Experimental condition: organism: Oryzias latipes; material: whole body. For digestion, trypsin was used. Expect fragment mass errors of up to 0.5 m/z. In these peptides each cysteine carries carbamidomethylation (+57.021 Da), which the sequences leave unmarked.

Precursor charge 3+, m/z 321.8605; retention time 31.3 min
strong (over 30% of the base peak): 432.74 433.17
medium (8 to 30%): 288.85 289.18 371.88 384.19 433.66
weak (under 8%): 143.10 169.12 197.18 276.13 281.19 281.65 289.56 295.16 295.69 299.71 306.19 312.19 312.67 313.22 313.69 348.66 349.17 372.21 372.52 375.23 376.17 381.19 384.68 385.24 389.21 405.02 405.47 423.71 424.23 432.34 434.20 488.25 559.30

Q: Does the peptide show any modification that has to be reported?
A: Negative.

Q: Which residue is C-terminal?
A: Arginine, R.

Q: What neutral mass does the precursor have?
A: Computed: 962.560 Da. Method: (m/z − 1.00728) × 3.

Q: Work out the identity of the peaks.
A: 348.66 = y6++, 384.19 = y7++ +A, 432.74 = y8++ +P, 289.18 = y8+++, 372.21 = y3-NH3

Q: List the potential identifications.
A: VPAHAVITR [99%]

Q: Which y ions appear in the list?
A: y6, y7 and y8.

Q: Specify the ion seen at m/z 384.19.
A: Assignment for m/z 384.19: y7++, i.e. the last 7 residues (AHAVITR), charge 2+.

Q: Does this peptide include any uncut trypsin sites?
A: No, none.